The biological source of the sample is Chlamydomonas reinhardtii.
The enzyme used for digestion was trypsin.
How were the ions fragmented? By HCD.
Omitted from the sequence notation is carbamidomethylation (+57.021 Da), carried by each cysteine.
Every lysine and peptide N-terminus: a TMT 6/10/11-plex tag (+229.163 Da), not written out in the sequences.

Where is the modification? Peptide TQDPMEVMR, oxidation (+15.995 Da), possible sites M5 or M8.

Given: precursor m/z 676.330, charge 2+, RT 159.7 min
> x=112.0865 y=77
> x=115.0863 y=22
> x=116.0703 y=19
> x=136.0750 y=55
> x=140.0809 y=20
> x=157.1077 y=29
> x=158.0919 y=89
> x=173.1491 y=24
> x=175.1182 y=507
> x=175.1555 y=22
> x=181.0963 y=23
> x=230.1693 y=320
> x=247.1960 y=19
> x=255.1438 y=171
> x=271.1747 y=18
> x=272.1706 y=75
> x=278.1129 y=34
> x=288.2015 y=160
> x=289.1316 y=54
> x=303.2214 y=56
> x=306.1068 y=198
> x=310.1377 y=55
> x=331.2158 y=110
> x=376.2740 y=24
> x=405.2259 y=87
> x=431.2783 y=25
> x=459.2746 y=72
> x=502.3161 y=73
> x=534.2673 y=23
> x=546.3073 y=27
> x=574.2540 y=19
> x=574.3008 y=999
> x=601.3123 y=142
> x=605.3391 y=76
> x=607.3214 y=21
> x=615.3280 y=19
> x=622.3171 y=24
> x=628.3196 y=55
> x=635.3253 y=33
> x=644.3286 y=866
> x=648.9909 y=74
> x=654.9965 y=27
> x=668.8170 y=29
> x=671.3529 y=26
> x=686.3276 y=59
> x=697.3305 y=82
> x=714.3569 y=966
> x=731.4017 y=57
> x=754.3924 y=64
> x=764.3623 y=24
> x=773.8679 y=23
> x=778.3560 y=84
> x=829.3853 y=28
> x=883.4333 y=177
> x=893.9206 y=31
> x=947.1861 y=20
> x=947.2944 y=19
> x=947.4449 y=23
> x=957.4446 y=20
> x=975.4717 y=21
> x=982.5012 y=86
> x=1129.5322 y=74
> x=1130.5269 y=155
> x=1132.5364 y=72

The observation of y3+ at 405.2259 and y4+ at 534.2673 is consistent with M5 and inconsistent with M8. It is on M5, making the peptide TQDPM(ox)EVMR.

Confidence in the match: very strong
Fragment assignments:
m/z 175.1182: y1+
m/z 405.2259: y3+
m/z 534.2673: y4+
m/z 778.3560: y6+
m/z 331.2158: b1+
m/z 459.2746: b2+
m/z 574.3008: b3+
m/z 671.3529: b4+
m/z 157.1077: y1-H2O+
m/z 158.0919: y1-NH3+
m/z 289.1316: y2-NH3+
m/z 714.3569: y6-CH4SO+
m/z 829.3853: y7-CH4SO+
m/z 957.4446: y8-CH4SO+
m/z 754.3924: b5-CH4SO+
m/z 883.4333: b6-CH4SO+
m/z 982.5012: b7-CH4SO+
m/z 303.2214: a1+
m/z 431.2783: a2+
m/z 546.3073: a3+
m/z 644.3286: precursor-CH4SO++
m/z 112.0865: immonium R-NH3
m/z 230.1693: tag ion